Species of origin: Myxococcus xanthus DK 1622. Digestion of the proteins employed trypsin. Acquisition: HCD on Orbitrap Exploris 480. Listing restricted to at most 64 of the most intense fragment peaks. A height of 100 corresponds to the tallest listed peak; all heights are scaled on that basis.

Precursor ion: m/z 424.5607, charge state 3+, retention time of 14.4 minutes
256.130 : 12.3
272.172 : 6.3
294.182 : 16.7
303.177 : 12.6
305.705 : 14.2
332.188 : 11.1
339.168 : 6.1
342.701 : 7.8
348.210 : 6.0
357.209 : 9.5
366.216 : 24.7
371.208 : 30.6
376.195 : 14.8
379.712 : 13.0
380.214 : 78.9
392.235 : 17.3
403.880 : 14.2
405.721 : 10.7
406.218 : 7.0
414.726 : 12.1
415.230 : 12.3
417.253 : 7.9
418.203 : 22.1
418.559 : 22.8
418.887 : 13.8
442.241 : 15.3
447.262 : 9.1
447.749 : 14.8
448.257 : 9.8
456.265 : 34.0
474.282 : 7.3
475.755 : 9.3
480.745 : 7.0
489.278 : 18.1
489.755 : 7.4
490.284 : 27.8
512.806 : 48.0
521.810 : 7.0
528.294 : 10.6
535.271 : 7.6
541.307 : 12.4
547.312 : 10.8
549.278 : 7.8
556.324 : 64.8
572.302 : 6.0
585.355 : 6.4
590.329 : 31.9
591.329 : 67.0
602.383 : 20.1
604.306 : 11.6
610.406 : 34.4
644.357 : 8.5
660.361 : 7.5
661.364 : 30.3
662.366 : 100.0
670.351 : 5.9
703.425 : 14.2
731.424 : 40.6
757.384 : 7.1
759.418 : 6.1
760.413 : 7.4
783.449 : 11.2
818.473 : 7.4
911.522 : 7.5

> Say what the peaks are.
294.18 y(2)
528.29 y(4)
342.70 y(5)++
392.24 y(6)++
911.52 y(7)
456.27 y(7)++
512.81 y(8)++
556.32 y(9)++
489.76 b(8)++
447.75 y(7)-NH3++
547.31 y(9)-H2O++
480.75 b(8)-H2O++
418.56 precursor-H2O+++
418.89 precursor-NH3+++

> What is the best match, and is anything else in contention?
1. C[+57.0215]SLQVRPHFK [99%]
Probably mixed in: RDGIVESVDAGR, charge 3, m/z 425.22; its peaks: y(3) 303.18, y(4) 418.20, b(4) 442.24, b(5) 541.31, y(6) 604.31, b(6) 670.35, b(7) 757.38